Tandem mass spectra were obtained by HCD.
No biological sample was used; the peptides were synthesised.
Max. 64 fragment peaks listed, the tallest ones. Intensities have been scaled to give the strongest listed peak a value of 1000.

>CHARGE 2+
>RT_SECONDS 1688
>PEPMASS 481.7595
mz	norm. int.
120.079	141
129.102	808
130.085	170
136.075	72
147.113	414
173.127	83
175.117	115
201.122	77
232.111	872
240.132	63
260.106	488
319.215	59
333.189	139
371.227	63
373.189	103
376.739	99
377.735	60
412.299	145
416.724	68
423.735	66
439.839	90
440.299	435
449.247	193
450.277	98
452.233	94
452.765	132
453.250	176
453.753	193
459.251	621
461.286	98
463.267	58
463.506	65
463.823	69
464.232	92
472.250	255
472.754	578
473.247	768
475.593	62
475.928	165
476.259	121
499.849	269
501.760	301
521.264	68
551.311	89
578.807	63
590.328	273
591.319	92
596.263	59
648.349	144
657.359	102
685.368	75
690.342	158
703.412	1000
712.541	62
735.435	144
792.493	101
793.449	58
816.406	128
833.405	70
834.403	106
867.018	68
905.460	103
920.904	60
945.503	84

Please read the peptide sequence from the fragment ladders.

The precursor at m/z 481.7595 with charge 2+ has a neutral mass of 961.504 Da.

Start at 19.018 (water plus a proton) and follow the y series from the C-terminus:
y1 147.113: +128.095 = K
y2 333.189: +186.076 = W
y3 461.286: +128.097 = K
y4 590.328: +129.042 = E
y5 703.412: +113.084 = L/I
Interval from the last y ion to the full peptide (MH+): 259.10 = possibly C(+57.02) + V, or M + Q

b ladder (N-terminus first), start = proton (1.007):
b2 260.106: +259.099 = possibly C(+57.02) + V, or M + Q
b3 373.189: +113.083 = L/I
b? 816.406: +443.217 = residues not identified by this step
Delta mass, final b ion to full peptide (MH+ minus water): 128.10 = K

Together the steps give <259.099>LEKWK, with each open stretch written as its mass. Read L as L or I.

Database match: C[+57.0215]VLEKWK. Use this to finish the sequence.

259.099: C[+57.0215]V, 259.099 by calculation
The whole peptide comes to 961.506 Da, against 961.504 measured.

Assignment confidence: 95%
Peak labels:
| m/z | ion |
|---|---|
| 129.102 | y1-H2O+ |
| 130.085 | y1-NH3+ |
| 147.113 | y1+ |
| 232.111 | a2+ |
| 260.106 | b2+ |
| 333.189 | y2+ |
| 371.227 | int. LEK |
| 373.189 | b3+ |
| 461.286 | y3+ |
| 472.754 | precursor-H2O++ |
| 473.247 | precursor-NH3++ |
| 590.328 | y4+ |
| 703.412 | y5+ |
| 816.406 | b6+ |